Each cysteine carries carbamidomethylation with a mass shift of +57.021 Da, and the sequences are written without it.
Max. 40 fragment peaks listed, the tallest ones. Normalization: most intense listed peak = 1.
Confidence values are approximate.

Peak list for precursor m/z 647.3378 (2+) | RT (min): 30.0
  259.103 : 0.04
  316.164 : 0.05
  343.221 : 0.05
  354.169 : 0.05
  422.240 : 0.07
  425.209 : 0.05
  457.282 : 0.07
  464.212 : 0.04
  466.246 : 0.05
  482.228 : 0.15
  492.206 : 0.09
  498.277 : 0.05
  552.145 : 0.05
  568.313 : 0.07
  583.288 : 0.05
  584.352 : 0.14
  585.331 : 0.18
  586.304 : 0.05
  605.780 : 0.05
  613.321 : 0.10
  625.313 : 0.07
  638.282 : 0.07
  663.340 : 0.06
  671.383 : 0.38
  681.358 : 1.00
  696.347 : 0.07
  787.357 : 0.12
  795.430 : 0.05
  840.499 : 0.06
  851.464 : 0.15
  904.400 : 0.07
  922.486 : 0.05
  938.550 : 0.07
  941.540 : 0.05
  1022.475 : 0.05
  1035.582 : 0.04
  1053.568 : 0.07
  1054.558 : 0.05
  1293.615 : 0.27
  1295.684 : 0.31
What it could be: {"EEIAGLPPAPDGK": 0.90}
Elemental formula: C57H92N14O20 | Calculated monoisotopic mass: 1292.6612 Da | Error: -0.1 ppm | Explained intensity: 33% | Bonds covered: 3 of 12 | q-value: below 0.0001 | Precursor neutral mass: 1292.661 Da | Order not shown by the fragments: I3-A4, G5-L6, P7-K13
Matched peaks: y7 = 681.358; y9 = 851.464; y11 = 1035.582; b6 = 613.321; b3-H2O = 354.169; b5-H2O = 482.228

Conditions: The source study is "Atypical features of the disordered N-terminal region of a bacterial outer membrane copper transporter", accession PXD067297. The material is from Caulobacter vibrioides NA1000. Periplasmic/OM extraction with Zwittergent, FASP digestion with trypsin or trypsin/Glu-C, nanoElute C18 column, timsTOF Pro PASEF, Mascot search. The enzyme used for digestion was trypsin. Acquisition instrument: timsTOF Pro.